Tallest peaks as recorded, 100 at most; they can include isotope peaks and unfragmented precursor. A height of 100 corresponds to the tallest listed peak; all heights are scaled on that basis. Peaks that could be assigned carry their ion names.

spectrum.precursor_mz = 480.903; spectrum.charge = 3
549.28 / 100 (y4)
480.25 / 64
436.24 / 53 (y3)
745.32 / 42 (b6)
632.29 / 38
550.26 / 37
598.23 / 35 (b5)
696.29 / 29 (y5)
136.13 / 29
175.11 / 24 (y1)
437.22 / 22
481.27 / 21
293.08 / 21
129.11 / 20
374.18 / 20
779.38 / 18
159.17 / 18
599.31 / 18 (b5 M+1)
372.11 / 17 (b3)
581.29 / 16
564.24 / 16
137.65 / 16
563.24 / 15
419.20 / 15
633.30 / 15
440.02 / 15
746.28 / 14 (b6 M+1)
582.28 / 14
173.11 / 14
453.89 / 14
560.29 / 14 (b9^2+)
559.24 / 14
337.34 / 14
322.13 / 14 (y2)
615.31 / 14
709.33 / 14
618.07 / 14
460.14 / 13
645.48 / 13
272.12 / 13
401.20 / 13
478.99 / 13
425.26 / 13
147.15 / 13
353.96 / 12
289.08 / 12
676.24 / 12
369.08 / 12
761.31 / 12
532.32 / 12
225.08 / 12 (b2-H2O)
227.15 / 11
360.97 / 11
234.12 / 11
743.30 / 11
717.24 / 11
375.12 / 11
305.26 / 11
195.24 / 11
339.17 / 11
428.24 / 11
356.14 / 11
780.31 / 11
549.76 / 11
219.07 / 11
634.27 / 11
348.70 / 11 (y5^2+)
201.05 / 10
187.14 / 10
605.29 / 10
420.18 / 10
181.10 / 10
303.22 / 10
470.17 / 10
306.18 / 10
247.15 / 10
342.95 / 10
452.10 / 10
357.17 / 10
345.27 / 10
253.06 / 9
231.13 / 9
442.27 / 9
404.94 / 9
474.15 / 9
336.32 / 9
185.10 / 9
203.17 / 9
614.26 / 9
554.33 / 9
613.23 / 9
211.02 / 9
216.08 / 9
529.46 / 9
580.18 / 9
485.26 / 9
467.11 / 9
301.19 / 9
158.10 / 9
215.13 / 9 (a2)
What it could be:
  KNEPEFM[Oxidation]LNFR: almost certain, 99%
Modifications: oxidation on M7
Molecular formula: C64H97N17O19S
Calculated monoisotopic mass: 1439.6867 Da
Backbone bonds with an ion: 7 of 10
Protein match: Iron-regulated ABC transporter membrane component SufB (Tery_4355, Q10WM7)
Protein positions: 42-52
Neutral mass: 1439.687 Da
Order taken from the database: K1-E3, P4-E5

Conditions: Source species: Trichodesmium erythraeum IMS101. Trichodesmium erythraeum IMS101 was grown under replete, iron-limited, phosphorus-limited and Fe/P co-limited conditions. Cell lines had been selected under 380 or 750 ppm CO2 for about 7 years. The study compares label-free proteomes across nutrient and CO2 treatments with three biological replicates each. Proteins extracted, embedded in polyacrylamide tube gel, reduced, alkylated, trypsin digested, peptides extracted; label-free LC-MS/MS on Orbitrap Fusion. Digest: trypsin. Measured on Orbitrap Fusion. Low-resolution MS/MS; allow 0.5 m/z on fragment masses.